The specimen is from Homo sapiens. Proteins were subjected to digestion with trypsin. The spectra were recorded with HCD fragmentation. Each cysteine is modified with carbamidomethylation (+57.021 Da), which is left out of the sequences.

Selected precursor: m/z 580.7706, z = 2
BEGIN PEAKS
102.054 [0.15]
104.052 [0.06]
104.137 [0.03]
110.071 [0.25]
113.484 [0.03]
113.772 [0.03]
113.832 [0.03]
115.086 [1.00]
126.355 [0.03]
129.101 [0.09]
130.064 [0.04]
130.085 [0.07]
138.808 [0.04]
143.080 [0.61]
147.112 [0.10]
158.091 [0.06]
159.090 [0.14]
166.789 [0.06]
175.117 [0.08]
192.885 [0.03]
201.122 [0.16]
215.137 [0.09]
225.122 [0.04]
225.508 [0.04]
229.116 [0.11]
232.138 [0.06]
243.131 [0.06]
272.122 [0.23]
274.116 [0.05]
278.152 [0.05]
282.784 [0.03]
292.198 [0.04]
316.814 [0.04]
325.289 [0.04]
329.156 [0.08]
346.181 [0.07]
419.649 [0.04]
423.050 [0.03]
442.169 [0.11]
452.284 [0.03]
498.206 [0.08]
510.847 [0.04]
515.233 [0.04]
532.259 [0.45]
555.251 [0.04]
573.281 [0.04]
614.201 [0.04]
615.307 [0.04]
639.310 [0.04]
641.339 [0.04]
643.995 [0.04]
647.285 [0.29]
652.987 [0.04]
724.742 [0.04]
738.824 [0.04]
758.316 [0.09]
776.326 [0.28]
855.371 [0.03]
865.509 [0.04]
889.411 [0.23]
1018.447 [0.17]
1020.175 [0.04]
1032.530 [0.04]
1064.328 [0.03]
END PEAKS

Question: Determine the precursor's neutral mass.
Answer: Subtract 1.00728 from the m/z and multiply the result by 2: 1159.527 Da.

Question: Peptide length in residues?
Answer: Number of residues: 9.

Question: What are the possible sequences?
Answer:
1. [+43.0058]-VELEDWNGR	very high, 99%

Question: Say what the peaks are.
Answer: 115.086 a_1 | 143.080 b_1 | 532.259 y_4 | 647.285 y_5 | 776.326 y_6 | 889.411 y_7 | 272.122 b_2 | 1018.447 y_8 | 102.054 immonium E | 159.090 immonium W | 215.137 internal EL-CO | 758.316 y_6-H2O | 329.156 y_3-NH3 | 175.117 y_1 | 346.181 y_3 | 158.091 y_1-NH3 | 232.138 y_2 | 243.131 internal EL | 225.122 internal EL-H2O | 515.233 y_4-NH3